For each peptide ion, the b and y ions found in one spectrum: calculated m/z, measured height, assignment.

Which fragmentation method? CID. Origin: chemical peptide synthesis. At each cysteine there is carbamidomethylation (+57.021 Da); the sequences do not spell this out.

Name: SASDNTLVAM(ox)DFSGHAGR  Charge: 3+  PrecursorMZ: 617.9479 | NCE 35
175.119 1 y1
220.622 1 y4 2+
232.140 1 y2
246.108 2 b3
249.133 1 y5 2+
292.649 1 y6 2+
303.178 1 y3
361.135 2 b4
366.183 2 y7 2+
423.696 1 y8 2+
440.236 1 y4
475.178 2 b5
497.214 4 y9 2+
497.258 4 y5
532.733 11 y10 2+
576.226 3 b6
582.267 26 y11 2+
584.290 4 y6
638.809 17 y12 2+
689.310 12 b7
689.333 12 y13 2+
731.358 1 y7
746.354 12 y14 2+
775.333 1 b15 2+
788.378 3 b8
803.868 21 y15 2+
810.852 1 b16 2+
839.362 5 b17 2+
846.385 2 y8
847.384 100 y16 2+
859.416 1 b9
882.902 1 y17 2+
993.421 1 y9
1006.451 1 b10
1064.458 1 y10
1121.478 1 b11
1163.526 1 y11
1268.546 1 b12

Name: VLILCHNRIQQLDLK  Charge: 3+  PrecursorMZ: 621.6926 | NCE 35
188.116 1 y3 2+
213.160 6 b2
260.197 14 y2
326.244 5 b3
375.224 5 y3
429.258 3 y7 2+
439.328 4 b4
488.308 8 y4
507.309 10 y8 2+
560.326 11 b9 2+
564.330 22 y9 2+
599.359 64 b5
616.366 1 y5
624.356 1 b10 2+
688.385 10 b11 2+
712.875 23 y11 2+
736.417 10 b6
744.425 7 y6
744.927 14 b12 2+
769.417 52 y12 2+
802.440 100 b13 2+
825.959 34 y13 2+
850.460 5 b7
857.509 6 y7
858.983 16 b14 2+
882.501 29 y14 2+
1006.561 2 b8
1013.610 1 y8
1119.646 2 b9
1127.653 1 y9
1247.704 1 b10
1424.743 1 y11
1603.874 1 b13

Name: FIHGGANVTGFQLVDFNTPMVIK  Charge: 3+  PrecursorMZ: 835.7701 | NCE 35
260.197 8 y2
261.160 2 b2
359.265 11 y3
398.219 4 b3
398.709 4 b8 2+
401.728 1 y7 2+
449.233 1 b9 2+
455.240 1 b4
475.262 2 y8 2+
477.743 4 b10 2+
490.306 5 y4
512.262 2 b5
582.310 4 y10 2+
583.299 7 b6
587.359 44 y5
615.307 26 b12 2+
638.852 16 y11 2+
671.849 76 b13 2+
688.406 20 y6
702.881 16 y12 2+
721.383 70 b14 2+
778.896 100 b15 2+
796.410 16 b8
802.449 40 y7
804.926 23 y14 2+
852.431 24 b16 2+
855.450 6 y15 2+
897.458 6 b9
909.452 27 b17 2+
949.518 33 y8
954.479 9 b10
959.976 57 b18 2+
962.006 3 y17 2+
997.524 2 y18 2+
1008.502 5 b19 2+
1054.546 2 y20 2+
1064.544 79 y9
1074.023 16 b20 2+
1101.548 6 b11
1123.075 3 y21 2+
1163.613 38 y10
1229.606 8 b12
1276.697 9 y11
1342.690 7 b13
1404.755 4 y12
1441.759 1 b14
1556.786 3 b15
1918.945 1 b18

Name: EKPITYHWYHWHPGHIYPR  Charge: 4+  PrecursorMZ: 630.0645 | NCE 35
218.121 1 y3 2+
229.131 1 y5 3+
258.145 2 b2
272.172 2 y2
274.663 1 y4 2+
280.489 1 y7 3+
285.168 1 b5 2+
290.489 1 b7 3+
326.175 1 y8 3+
343.193 23 y5 2+
352.515 1 b8 3+
355.198 1 b3
366.700 1 b6 2+
371.703 3 y6 2+
388.202 1 y9 3+
420.230 100 y7 2+
433.888 5 y10 3+
435.229 15 b7 2+
435.235 15 y3
452.556 1 b10 3+
468.282 1 b4
488.759 7 y8 2+
514.582 1 b11 3+
528.269 3 b8 2+
548.319 18 y4
550.269 29 y12 3+
560.269 4 b12 3+
569.329 2 b5
581.799 19 y9 2+
592.620 4 b13 3+
595.955 17 y13 3+
609.801 3 b9 2+
611.627 3 b14 3+
657.313 4 b15 3+
678.330 5 b10 2+
731.860 32 y11 2+
732.393 32 b6
742.399 5 y6
754.038 12 y17 3+
771.370 2 b11 2+
781.713 2 b18 3+
839.452 38 y7
839.899 38 b12 2+
869.452 2 b7
888.426 3 b13 2+
893.429 13 y13 2+
916.936 1 b14 2+
974.961 4 y14 2+
976.511 12 y8
985.466 1 b15 2+
1042.008 1 b16 2+
1055.531 1 b8
1082.027 1 y16 2+
1130.553 1 y17 2+
1162.590 1 y9
1194.600 1 y18 2+
1218.594 1 b9
1541.732 1 b11

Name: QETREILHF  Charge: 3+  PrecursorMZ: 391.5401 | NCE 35
166.086 38 y1
208.618 1 y3 2+
258.108 8 b2
258.132 8 b4 2+
265.160 4 y4 2+
303.145 6 y2
322.654 1 b5 2+
329.682 2 y5 2+
359.156 7 b3
379.196 2 b6 2+
407.732 20 y6 2+
416.229 100 y3
458.256 53 y7 2+
504.267 51 b8 2+
515.257 1 b4
522.777 9 y8 2+
529.313 12 y4
644.300 1 b5
658.356 4 y5
757.384 1 b6
870.468 1 b7

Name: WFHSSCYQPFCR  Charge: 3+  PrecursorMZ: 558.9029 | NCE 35
175.119 1 y1
236.111 1 b3 2+
241.613 1 y3 2+
290.139 18 y4 2+
323.143 1 b5 2+
334.155 1 b2
335.150 2 y2
354.168 2 y5 2+
403.158 2 b6 2+
435.700 3 y6 2+
471.214 4 b3
482.218 5 y3
484.690 7 b7 2+
548.719 59 b8 2+
558.246 1 b4
559.231 1 y8 2+
579.271 100 y4
597.245 3 b9 2+
602.747 1 y9 2+
645.278 1 b5
670.779 1 b10 2+
671.277 1 y10 2+
707.329 6 y5
744.811 1 y11 2+
750.795 2 b11 2+
805.309 3 b6
870.393 1 y6
968.372 4 b7
1096.431 6 b8

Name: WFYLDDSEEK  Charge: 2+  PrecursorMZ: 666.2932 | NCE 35
276.155 2 y2
304.132 1 y5 2+
334.155 23 b2
405.198 1 y3
492.230 6 y4
497.218 14 b3
499.719 1 y8 2+
573.253 1 y9 2+
607.257 13 y5
610.302 6 b4
722.284 20 y6
725.329 4 b5
835.368 29 y7
840.356 2 b6
927.388 1 b7
998.431 100 y8
1056.431 2 b8
1145.500 6 y9
1185.474 2 b9

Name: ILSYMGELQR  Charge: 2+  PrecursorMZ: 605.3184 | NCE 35
175.119 3 y1
227.175 20 b2
303.178 7 y2
314.207 7 b3
367.187 2 y6 2+
416.262 27 y3
448.718 1 y7 2+
477.271 12 b4
492.234 16 y8 2+
545.304 12 y4
548.776 7 y9 2+
602.326 1 y5
608.311 1 b5
665.333 3 b6
733.366 39 y6
794.375 5 b7
896.429 20 y7
907.459 4 b8
983.461 100 y8
1035.518 6 b9
1096.546 3 y9

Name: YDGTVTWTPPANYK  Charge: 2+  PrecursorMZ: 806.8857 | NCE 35
279.098 1 b2
310.176 2 y2
336.119 1 b3
424.219 2 y3
437.167 2 b4
495.256 1 y4
536.235 7 b5
539.272 1 y9 2+
588.806 1 y10 2+
592.309 5 y5
637.283 3 b6
639.330 1 y11 2+
667.841 1 y12 2+
689.362 100 y6
725.354 1 y13 2+
790.409 55 y7
823.362 6 b7
924.410 16 b8
976.489 27 y8
1021.463 1 b9
1077.536 50 y9
1118.515 1 b10
1176.605 9 y10
1189.552 2 b11
1277.652 1 y11
1303.595 2 b12
1334.674 1 y12
1449.701 1 y13
1466.659 2 b13

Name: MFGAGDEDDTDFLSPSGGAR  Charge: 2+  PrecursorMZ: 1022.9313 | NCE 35
303.178 1 y3
336.138 2 b3
360.199 1 y4
407.175 2 b4
447.231 2 y5
464.196 1 b5
544.284 67 y6
554.275 1 y11 2+
579.223 3 b6
631.316 100 y7
708.266 2 b7
733.823 1 y14 2+
744.400 19 y8
791.337 1 y15 2+
819.848 1 y16 2+
823.293 5 b8
883.877 33 y18 2+
891.468 24 y9
938.320 9 b9
957.411 8 y19 2+
1006.495 13 y10
1039.367 3 b10
1107.543 13 y11
1154.394 13 b11
1222.570 9 y12
1301.463 9 b12
1337.597 12 y13
1414.547 32 b13
1466.639 14 y14
1501.579 23 b14
1581.666 5 y15
1598.631 1 b15
1638.688 10 y16
1685.664 1 b16
1709.725 1 y17
1742.685 1 b17
1766.746 1 y18
1799.707 1 b18
1870.744 2 b19
1913.815 1 y19

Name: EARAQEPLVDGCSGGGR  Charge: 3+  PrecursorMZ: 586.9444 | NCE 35
175.119 1 y1
179.098 1 b3 2+
201.087 1 b2
214.616 1 b4 2+
217.111 1 y5 2+
232.140 2 y2
289.162 5 y3
297.127 4 y6 2+
325.637 3 y7 2+
343.167 2 b6 2+
346.183 18 y4
357.188 1 b3
383.151 22 y8 2+
391.693 9 b7 2+
428.225 1 b4
433.215 63 y5
448.235 43 b8 2+
489.227 31 y10 2+
497.769 87 b9 2+
537.753 24 y11 2+
555.283 44 b10 2+
556.284 6 b5
593.246 11 y6
602.275 3 y12 2+
650.267 41 y7
663.809 20 b12 2+
666.304 1 y13 2+
685.326 20 b6
701.823 6 y14 2+
707.325 15 b13 2+
735.836 6 b14 2+
764.346 7 b15 2+
765.294 100 y8
779.873 1 y15 2+
782.379 1 b7
792.857 2 b16 2+
864.363 29 y9
895.463 22 b8
977.447 3 y10
994.532 9 b9
1074.500 3 y11
1109.559 2 b10
1166.580 1 b11
1203.542 1 y12

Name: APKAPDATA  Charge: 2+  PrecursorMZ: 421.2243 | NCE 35
169.097 4 b2
191.103 10 y2
233.145 1 b5 2+
262.140 1 y3
290.658 1 b6 2+
297.192 5 b3
326.177 3 b7 2+
337.179 1 y7 2+
368.229 76 b4
376.701 100 b8 2+
377.167 100 y4
385.706 37 y8 2+
465.282 1 b5
474.219 4 y5
545.257 4 y6
580.309 6 b6
651.346 24 b7
673.352 9 y7
752.394 5 b8
770.404 2 y8

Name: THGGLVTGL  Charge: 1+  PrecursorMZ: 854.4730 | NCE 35
239.114 1 b2
290.171 3 y3
296.135 3 b3
353.157 4 b4
389.239 3 y4
466.241 31 b5
502.324 3 y5
559.345 5 y6
565.309 100 b6
616.366 16 y7
666.357 54 b7
723.378 37 b8
753.425 6 y8